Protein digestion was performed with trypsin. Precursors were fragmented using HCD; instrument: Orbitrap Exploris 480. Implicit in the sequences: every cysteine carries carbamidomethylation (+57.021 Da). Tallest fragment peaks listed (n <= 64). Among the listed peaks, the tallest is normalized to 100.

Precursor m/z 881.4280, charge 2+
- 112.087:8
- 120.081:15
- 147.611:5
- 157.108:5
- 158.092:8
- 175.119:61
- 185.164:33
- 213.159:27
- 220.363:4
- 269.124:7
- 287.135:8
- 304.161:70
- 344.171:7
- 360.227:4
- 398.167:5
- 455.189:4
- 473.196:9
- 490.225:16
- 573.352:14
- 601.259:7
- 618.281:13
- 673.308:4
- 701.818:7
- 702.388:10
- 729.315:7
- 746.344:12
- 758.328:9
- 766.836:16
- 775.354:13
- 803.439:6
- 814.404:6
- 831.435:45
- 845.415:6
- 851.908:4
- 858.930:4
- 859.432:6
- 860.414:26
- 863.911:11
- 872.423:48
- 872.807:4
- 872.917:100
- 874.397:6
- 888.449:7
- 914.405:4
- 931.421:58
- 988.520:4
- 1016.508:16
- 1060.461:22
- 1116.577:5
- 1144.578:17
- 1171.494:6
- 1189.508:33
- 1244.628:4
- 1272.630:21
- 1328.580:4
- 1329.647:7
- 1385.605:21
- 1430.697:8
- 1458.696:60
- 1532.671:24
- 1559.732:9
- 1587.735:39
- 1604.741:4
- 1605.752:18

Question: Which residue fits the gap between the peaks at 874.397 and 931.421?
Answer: The step is 57.024; glycine (G) has residue mass 57.021 and matches it.

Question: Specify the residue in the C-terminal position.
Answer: Arginine, i.e. R.

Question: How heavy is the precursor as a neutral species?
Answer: Neutral mass: 1760.841 Da; formula: (m/z − 1.00728) × 2.

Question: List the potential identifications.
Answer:
1. VLFGREEGQQQGEER, 99%

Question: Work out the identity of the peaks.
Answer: Imm-R-NH3 112.087; Imm-F 120.081; y1-H2O 157.108; y1-NH3 158.092; y1 175.119; a2 185.164; b2 213.159; y2-NH3 287.135; y2 304.161; b3 360.227; y4-NH3 473.196; y4 490.225; b5 573.352; y5-NH3 601.259; y5 618.281; y11^2 673.308; y12^2 701.818; b6 702.388; y6-NH3 729.315; y6 746.344; y13-NH3^2 766.836; y13^2 775.354; a7 803.439; b7-NH3 814.404; b7 831.435; precursor-H2O^2 872.423; precursor-NH3^2 872.917; y7 874.397; b8 888.449; y8-NH3 914.405; y8 931.421; a9 988.520; b9 1016.508; y9 1060.461; a10 1116.577; b10 1144.578; y10-H2O 1171.494; y10 1189.508; a11 1244.628; b11 1272.630; y11-NH3 1328.580; b12 1329.647; y12-NH3 1385.605; a13 1430.697; b13 1458.696; y13-NH3 1532.671; a14 1559.732; b14 1587.735

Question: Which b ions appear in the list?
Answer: b2, b3, b5, b6, b7, b8, b9, b10, b11, b12, b13 and b14.